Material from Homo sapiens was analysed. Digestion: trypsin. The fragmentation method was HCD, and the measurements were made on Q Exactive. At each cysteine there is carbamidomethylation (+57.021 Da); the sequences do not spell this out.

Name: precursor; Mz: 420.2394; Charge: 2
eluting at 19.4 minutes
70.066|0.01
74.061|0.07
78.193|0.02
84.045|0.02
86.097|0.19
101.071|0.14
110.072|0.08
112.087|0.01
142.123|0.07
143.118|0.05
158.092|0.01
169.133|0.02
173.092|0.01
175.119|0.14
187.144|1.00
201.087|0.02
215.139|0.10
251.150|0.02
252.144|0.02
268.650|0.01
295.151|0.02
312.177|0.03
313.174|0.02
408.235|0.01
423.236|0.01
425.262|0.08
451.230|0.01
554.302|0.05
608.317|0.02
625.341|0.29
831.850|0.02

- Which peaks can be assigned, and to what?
  175.119 y1, 312.177 y2, 425.262 y3, 554.302 y4, 625.341 y5, 313.174 y5++, 215.139 b2, 158.092 y1-NH3, 295.151 y2-NH3, 408.235 y3-NH3, 268.650 y4-H2O++, 608.317 y5-NH3, 74.061 a1, 187.144 a2, 173.092 internal-AE-CO, 201.087 internal-AE, 251.150 internal-LH, 451.230 internal-AELH, 84.045 immonium E-H2O, 86.097 immonium L/I, 110.072 immonium H, 112.087 immonium R-NH3

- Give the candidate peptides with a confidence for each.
  1) TIAELHR (99%)

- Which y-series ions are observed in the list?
  y1, y2, y3, y4 and y5.

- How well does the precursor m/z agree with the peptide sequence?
  The computed m/z is 420.2403; the error is therefore -2.2 ppm.

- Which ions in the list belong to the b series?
  b2.